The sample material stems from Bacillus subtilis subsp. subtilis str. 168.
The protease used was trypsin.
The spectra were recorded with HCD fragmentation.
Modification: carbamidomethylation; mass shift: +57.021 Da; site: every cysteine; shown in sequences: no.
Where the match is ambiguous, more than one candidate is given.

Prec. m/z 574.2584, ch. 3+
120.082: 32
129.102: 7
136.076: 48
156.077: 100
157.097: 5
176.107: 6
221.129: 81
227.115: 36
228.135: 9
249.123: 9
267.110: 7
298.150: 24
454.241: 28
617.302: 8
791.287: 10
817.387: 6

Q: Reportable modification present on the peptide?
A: Yes. On the peptide: oxidation on M4.

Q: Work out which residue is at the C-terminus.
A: Histidine, symbol H.

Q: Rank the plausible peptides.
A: TFEM[Oxidation]HEIAEYGVAAH, 98%

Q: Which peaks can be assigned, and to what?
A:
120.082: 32 [immonium F]
129.102: 7 [internal GV-CO]
136.076: 48 [immonium Y]
156.077: 100 [y1]
157.097: 5 [internal GV]
176.107: 6 [n/a]
221.129: 81 [a2]
227.115: 36 [y2]
228.135: 9 [internal GVA]
249.123: 9 [b2]
267.110: 7 [internal HE]
298.150: 24 [y3]
454.241: 28 [y5]
617.302: 8 [y6]
791.287: 10 [b6]
817.387: 6 [y8]

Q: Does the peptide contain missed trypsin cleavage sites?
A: No site was missed.